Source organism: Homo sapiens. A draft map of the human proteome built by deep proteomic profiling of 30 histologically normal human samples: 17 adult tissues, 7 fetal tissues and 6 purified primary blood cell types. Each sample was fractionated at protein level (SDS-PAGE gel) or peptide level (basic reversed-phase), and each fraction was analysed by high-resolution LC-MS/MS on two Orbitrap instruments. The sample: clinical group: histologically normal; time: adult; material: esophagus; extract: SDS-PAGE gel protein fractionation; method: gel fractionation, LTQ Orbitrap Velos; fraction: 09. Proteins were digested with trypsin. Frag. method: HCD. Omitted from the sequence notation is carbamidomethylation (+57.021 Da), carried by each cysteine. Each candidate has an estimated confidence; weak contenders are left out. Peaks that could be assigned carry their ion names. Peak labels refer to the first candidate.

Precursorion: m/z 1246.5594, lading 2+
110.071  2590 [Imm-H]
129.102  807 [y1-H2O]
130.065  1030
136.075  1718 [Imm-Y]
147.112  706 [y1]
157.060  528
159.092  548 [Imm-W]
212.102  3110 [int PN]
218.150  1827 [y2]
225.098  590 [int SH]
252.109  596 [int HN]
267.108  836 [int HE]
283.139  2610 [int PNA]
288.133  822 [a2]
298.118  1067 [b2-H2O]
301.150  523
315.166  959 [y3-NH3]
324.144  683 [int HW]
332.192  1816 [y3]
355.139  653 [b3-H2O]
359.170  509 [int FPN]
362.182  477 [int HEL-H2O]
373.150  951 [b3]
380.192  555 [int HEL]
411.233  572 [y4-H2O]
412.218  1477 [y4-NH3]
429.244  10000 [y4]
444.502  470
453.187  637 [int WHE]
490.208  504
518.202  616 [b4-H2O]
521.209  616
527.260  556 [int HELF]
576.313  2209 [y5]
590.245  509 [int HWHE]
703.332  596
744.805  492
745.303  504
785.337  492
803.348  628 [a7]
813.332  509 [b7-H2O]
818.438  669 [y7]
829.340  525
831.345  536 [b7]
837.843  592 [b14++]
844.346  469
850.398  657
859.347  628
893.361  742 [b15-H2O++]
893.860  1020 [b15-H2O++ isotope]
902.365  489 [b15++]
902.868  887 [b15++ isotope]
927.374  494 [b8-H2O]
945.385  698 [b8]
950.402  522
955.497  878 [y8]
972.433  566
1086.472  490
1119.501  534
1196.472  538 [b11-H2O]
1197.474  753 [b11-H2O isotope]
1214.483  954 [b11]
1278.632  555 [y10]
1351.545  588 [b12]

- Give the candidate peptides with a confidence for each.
  EWGYASHNGPDHWHELFPNAK
Certainty: 0.99

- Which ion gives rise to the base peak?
  Assignment for m/z 429.244: y4, i.e. the last 4 residues (PNAK), charge 1+.

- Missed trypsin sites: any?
  No.

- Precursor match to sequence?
  Error in ppm: -2.1 (calculated m/z 1246.5620).